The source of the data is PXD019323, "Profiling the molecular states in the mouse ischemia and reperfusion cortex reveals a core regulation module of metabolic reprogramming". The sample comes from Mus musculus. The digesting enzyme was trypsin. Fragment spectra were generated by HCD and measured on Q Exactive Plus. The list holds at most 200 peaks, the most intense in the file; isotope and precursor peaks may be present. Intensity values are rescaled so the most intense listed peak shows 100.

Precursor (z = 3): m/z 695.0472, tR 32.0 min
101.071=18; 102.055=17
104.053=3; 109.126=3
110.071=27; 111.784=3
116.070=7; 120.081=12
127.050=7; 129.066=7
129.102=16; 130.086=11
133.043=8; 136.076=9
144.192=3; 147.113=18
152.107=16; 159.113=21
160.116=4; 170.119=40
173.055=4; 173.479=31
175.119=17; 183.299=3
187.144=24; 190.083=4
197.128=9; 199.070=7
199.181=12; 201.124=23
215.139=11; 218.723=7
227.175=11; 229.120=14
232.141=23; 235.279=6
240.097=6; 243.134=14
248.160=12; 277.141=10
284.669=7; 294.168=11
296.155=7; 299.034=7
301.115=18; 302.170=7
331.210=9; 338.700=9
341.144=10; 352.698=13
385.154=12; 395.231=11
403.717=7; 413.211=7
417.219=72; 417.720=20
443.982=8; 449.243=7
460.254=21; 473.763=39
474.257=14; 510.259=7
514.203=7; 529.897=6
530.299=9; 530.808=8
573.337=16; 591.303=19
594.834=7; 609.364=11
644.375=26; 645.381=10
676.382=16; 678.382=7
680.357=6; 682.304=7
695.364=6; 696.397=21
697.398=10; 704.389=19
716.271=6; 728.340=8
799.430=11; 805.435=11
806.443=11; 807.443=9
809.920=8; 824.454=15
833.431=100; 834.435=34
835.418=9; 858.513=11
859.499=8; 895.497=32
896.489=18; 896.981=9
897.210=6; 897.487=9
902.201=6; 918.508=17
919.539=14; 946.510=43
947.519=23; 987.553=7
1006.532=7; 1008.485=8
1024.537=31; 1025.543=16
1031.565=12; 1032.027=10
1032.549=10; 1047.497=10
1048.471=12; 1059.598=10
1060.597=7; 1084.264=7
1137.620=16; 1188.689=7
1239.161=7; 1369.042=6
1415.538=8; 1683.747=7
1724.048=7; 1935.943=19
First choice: HRPEALELLEAQSK[+86.0368]FTK [strong, 90%]
PTMs: hydroxyisobutyrylation on K14 | Explained intensity: 49% | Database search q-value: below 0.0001 | Source protein: Kv channel-interacting protein 4 (Kcnip4, Q6PHZ8) | Protein's organism: Mus musculus | Neutral mass: 2082.120 Da | Order not shown by the fragments: H1-R2, P3-A5, Q12-S13
Peak assignments:
147.113 y1
248.160 y2
395.231 y3
609.364 y4
824.454 y6
895.497 y7
1024.537 y8
1137.620 y9
294.168 b2
591.303 b5
296.155 b5(2+)
704.389 b6
352.698 b6(2+)
833.431 b7
417.219 b7(2+)
946.510 b8
473.763 b8(2+)
1059.598 b9
530.299 b9(2+)
129.102 y1-H2O
130.086 y1-NH3
116.070 y2-NH3(2+)
678.382 y5-H2O
806.443 y6-H2O
1006.532 y8-H2O
277.141 b2-NH3
805.435 a7
199.181 internal LL-CO
215.139 internal LE-CO
227.175 internal LL
243.134 internal LE
302.170 internal SK[+86.0368]
449.243 internal SK[+86.0368]F
101.071 imm Q
102.055 imm E
110.071 imm H
120.081 imm F
417.720 b7(2+)+i
807.443 y6-H2O+i
834.435 b7+i
947.519 b8+i
1025.543 y8+i
1060.597 b9+i